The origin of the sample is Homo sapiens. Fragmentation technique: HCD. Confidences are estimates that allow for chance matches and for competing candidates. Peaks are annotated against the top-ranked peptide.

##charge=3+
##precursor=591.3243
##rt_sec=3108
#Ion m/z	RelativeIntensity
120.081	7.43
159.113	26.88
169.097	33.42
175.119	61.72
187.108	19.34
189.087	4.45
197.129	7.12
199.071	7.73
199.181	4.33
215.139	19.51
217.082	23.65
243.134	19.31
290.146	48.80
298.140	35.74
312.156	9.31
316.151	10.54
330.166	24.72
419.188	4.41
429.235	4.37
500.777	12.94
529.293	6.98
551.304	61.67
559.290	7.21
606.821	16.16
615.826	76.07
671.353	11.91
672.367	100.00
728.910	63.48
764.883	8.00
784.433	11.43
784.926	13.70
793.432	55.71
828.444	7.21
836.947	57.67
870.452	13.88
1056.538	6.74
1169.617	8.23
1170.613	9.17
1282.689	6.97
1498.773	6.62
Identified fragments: 175.119 is y1 +R, 290.146 is y2 +D, 419.188 is y3 +E, 500.777 is y8 2+, 551.304 is y9 2+ +T, 615.826 is y10 2+ +E, 672.367 is y11 2+ +L, 728.910 is y12 2+ +L, 793.432 is y13 2+ +E, 529.293 is y13 3+, 836.947 is y14 2+ +S, 187.108 is b2 +VS, 316.151 is b3 +E, 429.235 is b4 +L, 606.821 is y10-H2O 2+, 784.433 is y13-H2O 2+, 169.097 is b2-H2O, 298.140 is b3-H2O, 159.113 is a2, 189.087 is int SE-CO, 197.129 is int TL-H2O, 199.071 is int SE-H2O, 215.139 is int TL, 217.082 is int SE, 243.134 is int EL, 312.156 is int SEL-H2O, 330.166 is int SEL
Top candidate: VSELLETLAQLREDR (secure)
Formula: C75H130N22O27; Mass error: +2.0 ppm; Explained intensity: 88%; Protein: Enoyl-CoA hydratase domain-containing protein 2, mitochondrial (ECHDC2, Q86YB7); Protein positions: 61-75; Precursor neutral mass: 1770.951 Da; Order not shown by the fragments: L8-R12